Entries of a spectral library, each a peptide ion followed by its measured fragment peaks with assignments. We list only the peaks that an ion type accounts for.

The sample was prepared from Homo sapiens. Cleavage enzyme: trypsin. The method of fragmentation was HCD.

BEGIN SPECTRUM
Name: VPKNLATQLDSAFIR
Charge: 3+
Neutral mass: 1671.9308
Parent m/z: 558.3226
mz,INTENSITY,Annotation
120.082,166,immonium F
169.135,68,a2
175.120,178,y1
191.119,138,int AF-CO
197.130,78,b2
219.115,67,int AF
230.115,80,int TQ
288.206,66,y2
418.247,67,y3-NH3
435.274,202,y3
506.313,210,y4
593.344,712,y5
623.391,136,b6
708.372,999,y6
724.440,88,b7
787.449,78,y14^2
821.457,472,y7
852.503,135,b8
932.488,97,y8-NH3
949.513,83,y8
1050.564,63,y9
END SPECTRUM
P(correct): 99%